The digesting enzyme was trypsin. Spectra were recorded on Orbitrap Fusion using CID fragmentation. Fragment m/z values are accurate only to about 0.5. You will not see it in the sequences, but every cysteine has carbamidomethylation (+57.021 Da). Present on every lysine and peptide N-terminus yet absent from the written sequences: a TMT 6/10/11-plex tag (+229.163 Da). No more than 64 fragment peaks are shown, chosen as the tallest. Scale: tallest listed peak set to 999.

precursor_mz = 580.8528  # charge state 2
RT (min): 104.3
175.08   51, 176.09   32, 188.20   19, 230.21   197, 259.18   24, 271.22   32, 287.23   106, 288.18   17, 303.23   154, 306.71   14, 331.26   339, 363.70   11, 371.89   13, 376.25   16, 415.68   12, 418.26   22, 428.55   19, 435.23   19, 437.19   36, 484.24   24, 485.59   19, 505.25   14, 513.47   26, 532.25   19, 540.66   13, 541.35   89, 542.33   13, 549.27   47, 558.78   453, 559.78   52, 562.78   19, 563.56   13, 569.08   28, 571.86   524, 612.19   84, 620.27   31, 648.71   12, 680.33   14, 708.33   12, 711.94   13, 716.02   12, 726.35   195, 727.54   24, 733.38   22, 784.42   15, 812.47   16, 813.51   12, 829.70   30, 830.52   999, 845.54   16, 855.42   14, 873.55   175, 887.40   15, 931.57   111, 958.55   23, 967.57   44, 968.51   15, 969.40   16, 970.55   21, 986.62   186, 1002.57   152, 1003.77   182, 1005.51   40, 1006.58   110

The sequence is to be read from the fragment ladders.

The 2+ precursor at m/z 580.8528 corresponds to a neutral mass of 1159.691 Da.

Beginning at water plus a proton (19.018), read the y ions from the C-terminus:
y1 175.08: +156.06 = R
y(n) 549.27: +374.19 = an unassigned stretch
y(n) 620.27: +71.00 = A
y(n) 733.38: +113.11 = L/I
y(n) 830.52: +97.14 = P
Delta (MH+ - last y): 330.18 = T with the terminal +229.16

b series, read from the N-terminus, starting from a proton (1.007):
b1 331.26: +330.25 = T with the terminal +229.16
b3 541.35: +210.09 = a gap that fits L/I + P (order open)
b4 612.19: +70.84 = A
b5 726.35: +114.16 = N
b6 873.55: +147.20 = F
b7 986.62: +113.07 = L/I
Going from the last b ion to the whole peptide (MH+ minus water): 156.07 = R

It matches TPLANFLR, which is 1159.692 Da by calculation. Caveat: nothing in these steps tells L from I.

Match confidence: confident
Identified fragments: 175.08 [y1+], 549.27 [y4+], 620.27 [y5+], 733.38 [y6+], 830.52 [y7+], 331.26 [b1+], 541.35 [b3+], 612.19 [b4+], 726.35 [b5+], 873.55 [b6+], 986.62 [b7+], 271.22 [y2-NH3+], 418.26 [y3-NH3+], 303.23 [a1+], 513.47 [a3+], 958.55 [a7+], 571.86 [precursor-H2O++], 542.33 [b3+ isotope], 727.54 [b5+ isotope]